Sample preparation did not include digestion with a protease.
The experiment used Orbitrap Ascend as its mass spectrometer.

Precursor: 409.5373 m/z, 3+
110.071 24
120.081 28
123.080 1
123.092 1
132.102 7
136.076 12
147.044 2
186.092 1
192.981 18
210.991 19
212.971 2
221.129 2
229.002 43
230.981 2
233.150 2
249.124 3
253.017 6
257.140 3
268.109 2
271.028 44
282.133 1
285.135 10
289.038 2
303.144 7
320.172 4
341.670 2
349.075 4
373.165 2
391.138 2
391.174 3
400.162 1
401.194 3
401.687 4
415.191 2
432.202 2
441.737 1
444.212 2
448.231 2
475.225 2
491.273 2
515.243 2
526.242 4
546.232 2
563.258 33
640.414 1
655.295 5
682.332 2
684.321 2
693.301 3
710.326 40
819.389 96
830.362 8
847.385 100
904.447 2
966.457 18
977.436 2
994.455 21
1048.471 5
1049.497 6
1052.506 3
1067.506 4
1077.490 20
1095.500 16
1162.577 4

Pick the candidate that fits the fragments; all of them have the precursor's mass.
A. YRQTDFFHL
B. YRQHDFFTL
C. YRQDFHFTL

Pick C, YRQDFHFTL. b and y ions matched in the spectrum: 4 for A, 7 for B and 10 for C.

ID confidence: 99%
Marked peaks: 110.07 immonium H, 120.08 immonium F, 132.10 y1+, 136.08 immonium Y, 221.13 internal-FT-CO, 233.15 y2+, 249.12 internal-FT, 257.14 internal-FH-CO, 282.13 b4++, 285.14 internal-FH, 303.14 b2-NH3+, 320.17 b2+, 400.16 internal-DFH, 415.19 b6-H2O++, 432.20 internal-FHF, 448.23 b3+, 546.23 b4-NH3+, 563.26 b4+, 682.33 a5+, 693.30 b5-NH3+, 710.33 b5+, 819.39 a6+, 830.36 b6-NH3+, 847.39 b6+, 966.46 a7+, 977.44 b7-NH3+, 994.46 b7+, 1067.51 a8+, 1077.49 b8-H2O+, 1095.50 b8+